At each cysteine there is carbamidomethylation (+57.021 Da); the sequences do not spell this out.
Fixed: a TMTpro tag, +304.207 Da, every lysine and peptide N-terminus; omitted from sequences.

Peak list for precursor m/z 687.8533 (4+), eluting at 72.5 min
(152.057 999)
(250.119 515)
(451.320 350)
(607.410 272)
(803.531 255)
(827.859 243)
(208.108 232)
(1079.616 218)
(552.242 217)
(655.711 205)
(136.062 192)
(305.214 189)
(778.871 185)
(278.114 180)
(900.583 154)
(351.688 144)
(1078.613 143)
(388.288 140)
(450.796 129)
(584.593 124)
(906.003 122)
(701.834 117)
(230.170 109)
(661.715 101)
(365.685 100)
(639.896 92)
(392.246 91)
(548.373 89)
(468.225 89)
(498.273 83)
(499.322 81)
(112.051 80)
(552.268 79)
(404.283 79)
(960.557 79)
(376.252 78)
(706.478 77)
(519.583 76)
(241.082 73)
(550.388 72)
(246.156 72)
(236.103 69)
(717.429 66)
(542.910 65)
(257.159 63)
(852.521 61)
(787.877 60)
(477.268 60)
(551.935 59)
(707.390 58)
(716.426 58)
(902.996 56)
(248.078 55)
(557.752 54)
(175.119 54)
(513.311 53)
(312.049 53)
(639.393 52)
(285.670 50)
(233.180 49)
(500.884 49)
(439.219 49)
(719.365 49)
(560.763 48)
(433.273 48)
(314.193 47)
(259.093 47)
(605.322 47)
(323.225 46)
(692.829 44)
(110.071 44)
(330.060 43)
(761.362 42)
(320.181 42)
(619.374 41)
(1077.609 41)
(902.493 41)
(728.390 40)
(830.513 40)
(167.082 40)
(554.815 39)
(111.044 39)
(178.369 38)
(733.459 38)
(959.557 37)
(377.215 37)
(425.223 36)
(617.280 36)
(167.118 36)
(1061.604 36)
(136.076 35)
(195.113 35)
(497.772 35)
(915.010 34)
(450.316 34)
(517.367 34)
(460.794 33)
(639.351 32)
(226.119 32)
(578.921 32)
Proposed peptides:
#1 AHGCFQDGRS[+79.9663]PGPPPPVGVK (secure, 99%)
Modifications: phosphorylation on S10
Error: -0.8 ppm
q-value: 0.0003
Protein: Probable E3 ubiquitin-protein ligase IRF2BPL (Irf2bpl, Q8K3X4)
Protein positions: 60-79
Observed mass: 2747.384 Da
Assignments: 451.320: y1; 607.410: y3; 803.531: y5; 827.859: b12^2+; 552.242: b12^3+; 305.214: tag ion; 778.871: b12-98^2+; 900.583: y6; 450.796: y6^2+; 584.593: b13^3+; 701.834: b10-98^2+; 365.685: b4^2+; 499.322: y7^2+; 376.252: b1; 706.478: y4; 550.388: y2; 257.159: b2^2+; 513.311: b2; 285.670: b3^2+; 500.884: b10^3+; 439.219: b5^2+; 560.763: b7^2+; 110.071: immonium H

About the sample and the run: The sample under study is from Mus musculus. Sample details: material: pancreas tissue; extract: phosphopeptide enrichment (Fe-NTA). Enzymatic digestion was performed using trypsin. Instrument: Orbitrap Fusion Lumos; fragmentation: HCD.